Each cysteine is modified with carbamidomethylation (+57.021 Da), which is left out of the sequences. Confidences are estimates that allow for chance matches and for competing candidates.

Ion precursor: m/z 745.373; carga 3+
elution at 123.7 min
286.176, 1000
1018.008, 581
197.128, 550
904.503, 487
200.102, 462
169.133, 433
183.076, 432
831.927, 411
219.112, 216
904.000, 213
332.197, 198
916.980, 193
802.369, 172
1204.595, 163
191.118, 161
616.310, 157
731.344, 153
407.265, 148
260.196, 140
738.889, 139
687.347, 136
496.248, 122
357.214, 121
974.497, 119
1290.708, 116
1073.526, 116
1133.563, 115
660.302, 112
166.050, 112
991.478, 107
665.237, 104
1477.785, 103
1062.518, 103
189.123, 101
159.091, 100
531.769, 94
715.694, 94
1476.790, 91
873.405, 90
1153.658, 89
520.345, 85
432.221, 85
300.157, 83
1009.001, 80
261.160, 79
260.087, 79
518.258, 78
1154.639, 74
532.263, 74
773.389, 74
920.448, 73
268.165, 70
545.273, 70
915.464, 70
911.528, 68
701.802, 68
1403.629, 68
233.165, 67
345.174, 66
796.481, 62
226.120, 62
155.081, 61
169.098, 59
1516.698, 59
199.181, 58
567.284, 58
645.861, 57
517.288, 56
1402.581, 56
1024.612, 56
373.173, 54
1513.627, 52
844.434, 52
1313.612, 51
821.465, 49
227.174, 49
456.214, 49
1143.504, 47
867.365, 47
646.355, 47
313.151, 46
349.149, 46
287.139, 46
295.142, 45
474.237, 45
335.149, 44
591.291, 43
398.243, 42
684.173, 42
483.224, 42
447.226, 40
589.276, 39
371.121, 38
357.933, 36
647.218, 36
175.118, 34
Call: AQSDGIWGEHEIDYILFLK
Conf.: 99%
Theoretical neutral mass: 2233.1055 Da | Cleavages seen: 13 of 18 | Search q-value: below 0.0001 | Taxon: Cricetulus griseus | Observed mass: 2233.097 Da
Fragment assignments: [(260.196, "y2"), (407.265, "y3"), (520.345, "y4"), (796.481, "y6"), (911.528, "y7"), (1024.612, "y8"), (1153.658, "y9"), (1290.708, "y10"), (645.861, "y10++"), (1476.790, "y12"), (738.889, "y12++"), (831.927, "y13++"), (916.980, "y15++"), (974.497, "y16++"), (1018.008, "y17++"), (200.102, "b2"), (287.139, "b3"), (1009.001, "y17-H2O++"), (1073.526, "y18-NH3++"), (183.076, "b2-NH3"), (260.087, "internal-SDG"), (373.173, "internal-SDGI"), (159.091, "Imm-W"), (1477.785, "y12 iso1")]

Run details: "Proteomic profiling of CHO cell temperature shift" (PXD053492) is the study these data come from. The analysed material came from Cricetulus griseus. Experimental condition: strain: CHO-K1 (monoclonal antibody producing); material: cells; medium: SFM-II; treatment: 37 °C (no shift). Protein cleavage by trypsin. Mass spectrometer: Orbitrap Eclipse. Fragmentation method: HCD.